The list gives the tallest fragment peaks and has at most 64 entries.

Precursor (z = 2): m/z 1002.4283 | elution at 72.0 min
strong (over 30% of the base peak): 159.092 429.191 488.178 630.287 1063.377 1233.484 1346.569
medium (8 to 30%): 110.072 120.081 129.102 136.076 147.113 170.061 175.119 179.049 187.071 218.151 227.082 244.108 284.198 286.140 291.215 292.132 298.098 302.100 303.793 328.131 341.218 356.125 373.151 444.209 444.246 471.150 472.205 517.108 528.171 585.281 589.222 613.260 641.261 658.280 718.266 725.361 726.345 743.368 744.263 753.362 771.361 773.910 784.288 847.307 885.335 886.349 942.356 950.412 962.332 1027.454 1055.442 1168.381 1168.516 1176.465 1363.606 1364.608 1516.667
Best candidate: WGEDGLLGITDEEC(+57.02)HLC(+57.02)
Reliability: near certain
Not ruled out: none
Mass error: +1.0 ppm; Matched intensity: 61%; Cleavages seen: 14 of 16; Precursor neutral mass: 2002.842 Da
Peak assignments:
| m/z | ion |
|---|---|
| 110.07 | imm. H |
| 159.09 | imm. W |
| 179.05 | y1 |
| 187.07 | internal-GE |
| 244.11 | b2 |
| 284.20 | internal-GLL |
| 286.14 | internal-DGL |
| 292.13 | y2 |
| 298.10 | internal-C(+57.02)H |
| 302.10 | internal-GED |
| 341.22 | internal-GLLG |
| 373.15 | b3 |
| 429.19 | y3 |
| 488.18 | b4 |
| 589.22 | y4 |
| 630.29 | a6 |
| 658.28 | b6 |
| 718.27 | y5 |
| 743.37 | a7 |
| 753.36 | b7-18 |
| 771.36 | b7 |
| 847.31 | y6 |
| 962.33 | y7 |
| 1063.38 | y8 |
| 1176.47 | y9 |
| 1233.48 | y10 |
| 1346.57 | y11 |
| 1516.67 | y13 |

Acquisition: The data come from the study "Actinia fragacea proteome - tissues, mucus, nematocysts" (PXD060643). The specimen is from Actinia fragacea. Sample conditions: extract: SDT buffer protein extract, trypsin digest. The protease used was trypsin. Setup: Q Exactive HF, HCD.